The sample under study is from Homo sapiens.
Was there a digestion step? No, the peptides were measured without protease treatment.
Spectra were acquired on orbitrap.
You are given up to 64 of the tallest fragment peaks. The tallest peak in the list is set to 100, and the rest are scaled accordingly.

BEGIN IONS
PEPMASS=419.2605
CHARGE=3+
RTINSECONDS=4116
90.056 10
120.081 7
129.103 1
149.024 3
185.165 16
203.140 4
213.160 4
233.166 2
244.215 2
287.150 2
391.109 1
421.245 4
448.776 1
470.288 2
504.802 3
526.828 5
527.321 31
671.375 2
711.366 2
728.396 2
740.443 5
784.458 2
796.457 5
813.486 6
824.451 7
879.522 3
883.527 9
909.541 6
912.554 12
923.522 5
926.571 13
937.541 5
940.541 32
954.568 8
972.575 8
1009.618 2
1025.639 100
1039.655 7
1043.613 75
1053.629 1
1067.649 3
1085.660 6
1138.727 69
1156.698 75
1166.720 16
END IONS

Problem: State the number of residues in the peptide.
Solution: Residue count: 12.

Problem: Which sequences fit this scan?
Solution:
1. VLFRGGPRGLLA (99%)

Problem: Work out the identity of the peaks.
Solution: y1+ = 90.06; y2+ = 203.14; y8+ = 740.44; y9++ = 448.78; y10+ = 1043.61; y11+ = 1156.70; b2+ = 213.16; b8+ = 883.53; b9+ = 940.54; b10+ = 1053.63; b10++ = 527.32; b11+ = 1166.72; y9-NH3+ = 879.52; b9-NH3+ = 923.52; a2+ = 185.17; a9+ = 912.55; a10+ = 1025.64; a11+ = 1138.73; F immonium = 120.08

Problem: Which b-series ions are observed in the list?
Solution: b2, b8, b9, b10 and b11.